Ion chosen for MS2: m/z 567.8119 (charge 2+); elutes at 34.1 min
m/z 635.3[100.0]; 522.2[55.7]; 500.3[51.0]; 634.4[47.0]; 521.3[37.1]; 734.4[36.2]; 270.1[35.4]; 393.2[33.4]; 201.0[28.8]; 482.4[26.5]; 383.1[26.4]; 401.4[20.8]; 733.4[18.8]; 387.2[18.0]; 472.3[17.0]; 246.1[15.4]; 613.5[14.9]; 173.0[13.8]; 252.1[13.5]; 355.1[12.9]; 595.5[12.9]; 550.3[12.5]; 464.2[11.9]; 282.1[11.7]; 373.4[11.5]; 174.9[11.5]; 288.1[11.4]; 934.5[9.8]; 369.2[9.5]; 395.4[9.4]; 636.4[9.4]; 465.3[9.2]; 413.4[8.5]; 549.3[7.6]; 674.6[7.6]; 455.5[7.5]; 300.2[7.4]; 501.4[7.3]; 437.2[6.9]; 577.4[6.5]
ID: LSSLVIQ[+0.9840]M[+15.9949]AR [very strong]
PTMs: deamidation on Q7 and oxidation on M8; Theoretical neutral mass: 1133.6114 Da; Error: -1.9 ppm; Explained intensity: 60%; Bond coverage: 7 of 9; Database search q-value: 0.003; Observed mass: 1133.609 Da
Ions assigned:
* 635.3 = y5
* 522.2 = y4
* 500.3 = b5
* 734.4 = y6
* 270.1 = b3-H2O
* 393.2 = y3
* 201.0 = b2
* 383.1 = b4-H2O
* 401.4 = b4
* 472.3 = a5
* 246.1 = y2
* 613.5 = b6
* 173.0 = a2
* 288.1 = b3
* 934.5 = y8
* 636.4 = y5 13C
* 501.4 = b5 13C

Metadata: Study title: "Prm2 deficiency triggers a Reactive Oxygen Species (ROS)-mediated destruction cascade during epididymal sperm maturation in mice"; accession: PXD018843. Taxonomy: Mus musculus. Proteolysis: trypsin. MS2 spectra: CID, acquired on LTQ Orbitrap Elite. Low-resolution MS/MS; allow 0.5 m/z on fragment masses.